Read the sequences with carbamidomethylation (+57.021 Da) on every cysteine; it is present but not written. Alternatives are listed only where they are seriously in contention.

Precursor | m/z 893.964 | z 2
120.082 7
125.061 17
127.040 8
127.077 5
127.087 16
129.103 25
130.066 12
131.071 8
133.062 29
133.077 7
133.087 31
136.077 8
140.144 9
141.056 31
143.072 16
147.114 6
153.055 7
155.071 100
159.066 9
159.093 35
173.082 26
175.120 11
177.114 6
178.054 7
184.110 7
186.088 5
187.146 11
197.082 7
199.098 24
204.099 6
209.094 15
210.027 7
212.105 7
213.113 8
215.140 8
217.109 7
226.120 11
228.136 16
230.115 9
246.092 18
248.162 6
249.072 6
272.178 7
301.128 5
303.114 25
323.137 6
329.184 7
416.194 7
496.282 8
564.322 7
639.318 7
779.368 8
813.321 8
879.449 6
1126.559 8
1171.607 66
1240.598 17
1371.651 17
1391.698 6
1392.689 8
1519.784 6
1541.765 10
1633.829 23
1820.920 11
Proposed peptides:
  INTLKEENTQEAAVLN	about even
Peak annotations: 133.062 y_1; 228.136 b_2; 329.184 b_3; 1171.607 b_10

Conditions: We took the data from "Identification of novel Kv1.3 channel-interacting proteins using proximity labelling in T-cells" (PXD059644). Sampled organism(s): Homo sapiens. Experimental condition: strain: Jurkat clone E6-1; material: cells; medium: RPMI-1640 with 10% FBS. The protease here was trypsin. Recorded on Q Exactive. Multiply charged fragments may be listed at their singly charged m/z, since the data were charge-deconvoluted.